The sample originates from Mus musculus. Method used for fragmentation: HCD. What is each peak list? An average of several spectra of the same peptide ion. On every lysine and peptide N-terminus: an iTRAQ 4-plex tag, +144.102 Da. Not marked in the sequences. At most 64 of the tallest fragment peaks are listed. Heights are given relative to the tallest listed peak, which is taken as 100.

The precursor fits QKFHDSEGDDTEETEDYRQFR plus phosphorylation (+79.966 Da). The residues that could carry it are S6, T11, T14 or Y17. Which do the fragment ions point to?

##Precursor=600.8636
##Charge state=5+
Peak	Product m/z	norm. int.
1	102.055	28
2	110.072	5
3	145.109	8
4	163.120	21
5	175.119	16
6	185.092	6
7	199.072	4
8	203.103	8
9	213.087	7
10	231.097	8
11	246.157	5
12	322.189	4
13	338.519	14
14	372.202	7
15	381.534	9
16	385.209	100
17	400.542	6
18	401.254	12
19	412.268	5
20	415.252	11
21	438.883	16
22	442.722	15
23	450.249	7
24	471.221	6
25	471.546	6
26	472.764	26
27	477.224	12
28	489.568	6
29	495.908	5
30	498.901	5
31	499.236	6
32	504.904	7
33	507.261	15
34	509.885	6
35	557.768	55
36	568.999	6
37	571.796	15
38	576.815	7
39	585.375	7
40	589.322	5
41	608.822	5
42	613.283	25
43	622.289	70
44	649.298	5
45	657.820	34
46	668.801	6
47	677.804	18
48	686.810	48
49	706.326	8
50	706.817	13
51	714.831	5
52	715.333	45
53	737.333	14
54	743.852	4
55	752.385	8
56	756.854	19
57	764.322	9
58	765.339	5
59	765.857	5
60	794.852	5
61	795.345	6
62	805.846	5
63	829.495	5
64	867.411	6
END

S6 bears the modification, and the peptide is QKFHDS(ph)EGDDTEETEDYRQFR. The modification must be on S6, not on T11, to fit b9^2+ at 706.817, y11^2+ at 737.333 and b10^2+ at 764.322. Compatible with y8^2+ at 557.768, y9^2+ at 622.289 and y10^2+ at 686.810: S6. Not compatible: T14. There is a fit between y5^2+ at 385.209, y8^2+ at 557.768 and y9^2+ at 622.289 and S6, and none between y5^2+ at 385.209, y8^2+ at 557.768 and y9^2+ at 622.289 and Y17.

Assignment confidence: 99%
Ions assigned: y5^2+ = 385.209; y9^2+ = 622.289; y8^2+ = 557.768; y10^2+ = 686.810; b10-98^2+ = 715.333; b9-98^2+ = 657.820; imm E = 102.055; b5^2+ = 472.764; y9-18^2+ = 613.283; y10-18^2+ = 677.804; y1 = 175.119; y6^2+ = 442.722; b7-98^2+ = 571.796; y11^2+ = 737.333; b9^2+ = 706.817; b4^2+ = 415.252; b10^2+ = 764.322; int(TE-28) = 203.103; y5-17 = 752.385; tag ion = 145.109; int(TE) = 231.097; y3 = 450.249; int(TE-18) = 213.087; b9^3+ = 471.546; y6-17 = 867.411; y12^2+ M+1 = 795.345; b10^3+ = 509.885; imm H = 110.072; y4-17 = 589.322; y12^2+ = 794.852; b8^2+ = 649.298; b11-18^2+ = 805.846; b11-98^2+ = 765.857; b4 = 829.495; y2 = 322.189